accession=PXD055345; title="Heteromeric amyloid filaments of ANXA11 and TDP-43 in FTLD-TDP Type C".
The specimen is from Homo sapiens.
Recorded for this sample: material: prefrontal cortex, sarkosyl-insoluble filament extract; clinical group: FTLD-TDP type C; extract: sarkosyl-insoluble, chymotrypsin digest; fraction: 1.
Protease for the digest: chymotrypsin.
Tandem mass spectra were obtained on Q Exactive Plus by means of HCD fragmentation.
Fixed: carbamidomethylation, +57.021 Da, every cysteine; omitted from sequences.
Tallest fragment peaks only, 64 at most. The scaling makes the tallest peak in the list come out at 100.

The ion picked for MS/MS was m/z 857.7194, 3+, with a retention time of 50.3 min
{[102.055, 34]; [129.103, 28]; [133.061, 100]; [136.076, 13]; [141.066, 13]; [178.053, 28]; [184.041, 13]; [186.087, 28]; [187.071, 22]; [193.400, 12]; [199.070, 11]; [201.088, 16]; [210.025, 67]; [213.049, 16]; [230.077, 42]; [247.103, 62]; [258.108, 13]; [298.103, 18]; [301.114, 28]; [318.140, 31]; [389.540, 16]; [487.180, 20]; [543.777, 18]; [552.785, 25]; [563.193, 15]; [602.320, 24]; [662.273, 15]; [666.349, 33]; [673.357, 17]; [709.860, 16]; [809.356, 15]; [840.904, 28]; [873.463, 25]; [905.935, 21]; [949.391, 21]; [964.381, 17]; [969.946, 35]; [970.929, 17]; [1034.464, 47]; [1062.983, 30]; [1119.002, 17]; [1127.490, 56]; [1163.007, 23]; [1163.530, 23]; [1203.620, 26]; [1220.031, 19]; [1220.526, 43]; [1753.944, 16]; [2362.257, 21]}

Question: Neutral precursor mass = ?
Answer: Neutral mass: 2570.136 Da; formula: (m/z − 1.00728) × 3.

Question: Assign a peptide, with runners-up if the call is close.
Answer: SRKVSDVTSSGVQSFDEEEGEANN
Confidence in the match: confident, 99%
Other possibilities: -

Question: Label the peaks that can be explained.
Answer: y1 (133.061), y2 (247.103), y3 (318.140), b6 (673.357), b8 (873.463), b11^2+ (552.785), b12 (1203.620), b12^2+ (602.320), b13^2+ (666.349), b14^2+ (709.860), b16^2+ (840.904), b18^2+ (969.946), b19^2+ (1034.464), b20^2+ (1062.983), b21^2+ (1127.490), b22^2+ (1163.007), b23^2+ (1220.031), y2-17 (230.077), y3-17 (301.114), y5-17 (487.180), b11-18^2+ (543.777), b21-17^2+ (1119.002), AN internal (186.087), EG internal (187.071), GEA internal (258.108), E immonium (102.055), b23^2+ isotope (1220.526)

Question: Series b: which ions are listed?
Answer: b6, b8, b11, b12, b13, b14, b16, b18, b19, b20, b21, b22 and b23.